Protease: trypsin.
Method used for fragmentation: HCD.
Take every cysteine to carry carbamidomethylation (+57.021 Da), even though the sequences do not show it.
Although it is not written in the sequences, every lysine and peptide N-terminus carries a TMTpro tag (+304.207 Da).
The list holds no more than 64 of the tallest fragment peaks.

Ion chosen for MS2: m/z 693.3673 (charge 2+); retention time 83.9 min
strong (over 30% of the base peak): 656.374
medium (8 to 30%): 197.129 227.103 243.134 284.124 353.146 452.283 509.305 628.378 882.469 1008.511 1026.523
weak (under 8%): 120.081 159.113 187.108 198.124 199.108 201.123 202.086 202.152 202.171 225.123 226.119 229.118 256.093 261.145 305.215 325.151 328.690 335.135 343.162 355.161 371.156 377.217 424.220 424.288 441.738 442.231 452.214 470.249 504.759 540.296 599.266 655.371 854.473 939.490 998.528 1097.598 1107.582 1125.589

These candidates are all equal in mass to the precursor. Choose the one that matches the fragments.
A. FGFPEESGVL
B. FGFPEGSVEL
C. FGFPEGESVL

Choose B, FGFPEGSVEL.

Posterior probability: 99%
What each peak is:
656.37	b(3)
1008.51	b(7)-H2O
243.13	y(2)-H2O
628.38	a(3)
509.31	b(2)
1026.52	b(7)
227.10	int PE
284.12	int PEG
882.47	b(5)
452.28	b(1)
939.49	b(6)
229.12	int VE
998.53	a(7)
199.11	int PE-CO
371.16	int PEGS
201.12	int VE-CO
120.08	immonium F
854.47	a(5)
1097.60	a(8)
261.15	y(2)
305.22	intact tag
159.11	int SV-CO
424.29	a(1)
1125.59	b(8)
187.11	int SV
1107.58	b(8)-H2O
599.27	int PEGSVE